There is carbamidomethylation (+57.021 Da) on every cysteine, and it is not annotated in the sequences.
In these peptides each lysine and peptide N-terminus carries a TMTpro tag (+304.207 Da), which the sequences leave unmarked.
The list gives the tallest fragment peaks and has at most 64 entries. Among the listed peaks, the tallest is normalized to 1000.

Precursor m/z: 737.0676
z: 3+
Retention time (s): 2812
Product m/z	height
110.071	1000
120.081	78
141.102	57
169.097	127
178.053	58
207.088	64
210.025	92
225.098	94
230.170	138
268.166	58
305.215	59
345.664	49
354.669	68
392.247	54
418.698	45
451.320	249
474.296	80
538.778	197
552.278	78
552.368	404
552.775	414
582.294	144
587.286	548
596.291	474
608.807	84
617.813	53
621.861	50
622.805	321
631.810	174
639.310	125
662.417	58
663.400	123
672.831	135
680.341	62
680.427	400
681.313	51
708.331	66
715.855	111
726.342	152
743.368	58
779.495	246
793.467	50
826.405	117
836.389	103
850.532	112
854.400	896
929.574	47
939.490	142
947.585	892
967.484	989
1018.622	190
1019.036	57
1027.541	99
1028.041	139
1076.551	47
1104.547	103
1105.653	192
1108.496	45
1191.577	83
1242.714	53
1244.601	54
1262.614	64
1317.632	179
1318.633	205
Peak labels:
y1 451.320
y2 552.368
y3 680.427
y4 779.495
y5 850.532
y6 947.585
y6 2+ 474.296
y7 1018.622
y8 1105.653
y9 1242.714
y9 2+ 621.861
b1 392.247
b2 552.278
b3 639.310
b4 726.342
b5 854.400
b6 967.484
b7 1104.547
b7 2+ 552.775
b8 1191.577
b8 2+ 596.291
b9 1262.614
b9 2+ 631.810
b10 2+ 680.341
b11 2+ 715.855
y3-H2O 662.417
y3-NH3 663.400
y6-H2O 929.574
b4-H2O 708.331
b5-H2O 836.389
b8-H2O 2+ 587.286
b9-H2O 1244.601
b9-H2O 2+ 622.805
a5 826.405
a6 939.490
a7 1076.551
int. AP-CO 141.102
int. AP 169.097
int. HS-H2O 207.088
int. HS 225.098
int. PAV 268.166
Imm-H 110.071
intact tag 305.215
Rank 1: SCSSQLHSAPAVQTK
Certainty: firm, 99%
Modifications: only the fixed ones; Theoretical neutral mass: 2208.1818 Da; Precursor error: -0.4 ppm; Matched intensity: 83%; Backbone bonds with an ion: 14 of 14; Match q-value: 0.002; Protein: Trifunctional enzyme subunit beta, mitochondrial (Hadhb, Q99JY0); Protein's organism: Mus musculus; Measured neutral mass: 2208.181 Da; Peptide ends: one end was not made by the enzyme; Stretches of unproven order: none

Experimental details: The study's record names Acyrthosiphon pisum and Mus musculus. Conditions of this sample: material: tissue membrane protein fraction (pooled TMT mix of six tissues); tmt channels: kidney, heart, brain, liver, brown adipose tissue, white adipose tissue (2 replicates each), tissue mixture; extract: SDC-ACE enriched de-palmitoylated peptides; method: TMTpro labelling, high pH RP fractionation, Orbitrap Exploris 480, HCD; fraction: high pH fraction 05. The enzyme used for digestion was trypsin. These are HCD spectra.